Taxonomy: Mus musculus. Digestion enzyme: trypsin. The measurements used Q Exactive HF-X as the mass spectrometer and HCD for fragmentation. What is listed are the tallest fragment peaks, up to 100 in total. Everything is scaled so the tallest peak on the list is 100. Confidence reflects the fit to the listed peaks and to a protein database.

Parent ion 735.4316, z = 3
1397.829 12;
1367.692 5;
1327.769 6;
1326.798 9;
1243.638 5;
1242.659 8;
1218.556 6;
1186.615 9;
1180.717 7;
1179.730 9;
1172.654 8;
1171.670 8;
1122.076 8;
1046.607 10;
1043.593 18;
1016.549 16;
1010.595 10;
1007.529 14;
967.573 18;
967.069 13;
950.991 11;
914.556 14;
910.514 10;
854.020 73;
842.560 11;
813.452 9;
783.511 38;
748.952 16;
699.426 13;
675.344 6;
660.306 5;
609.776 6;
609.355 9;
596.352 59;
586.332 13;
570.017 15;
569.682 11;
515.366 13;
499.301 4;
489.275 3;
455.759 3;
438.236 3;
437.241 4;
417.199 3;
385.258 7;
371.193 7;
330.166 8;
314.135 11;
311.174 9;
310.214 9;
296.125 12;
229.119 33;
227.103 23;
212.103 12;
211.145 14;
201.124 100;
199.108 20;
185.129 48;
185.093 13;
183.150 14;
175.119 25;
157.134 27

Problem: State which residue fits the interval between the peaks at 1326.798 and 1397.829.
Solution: Measured gap 71.031 versus residue mass 71.037: a match to alanine (A).

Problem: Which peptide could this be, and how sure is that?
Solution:
1) LASPEPLVAFSHLVLDKLVR [99%]

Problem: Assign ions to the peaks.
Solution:
- y1, 175.119
- y4, 515.366
- y7, 842.560
- y10, 1179.730
- y11, 1326.798
- y12, 1397.829
- y12^2, 699.426
- y13^2, 748.952
- y15^2, 854.020
- y17^2, 967.069
- y18^2, 1010.595
- b2, 185.129
- a2, 157.134
- internal SPE-H2O, 296.125
- internal PLV, 310.214
- internal SPE, 314.135
- internal PEPL, 437.241
- y17^2 isotope, 967.573

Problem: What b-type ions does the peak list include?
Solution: b2.

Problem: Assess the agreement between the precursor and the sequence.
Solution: Error 0.0 ppm vs. calculated m/z 735.4316.

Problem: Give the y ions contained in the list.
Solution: y1, y4, y7, y10, y11, y12, y13, y15, y17 and y18.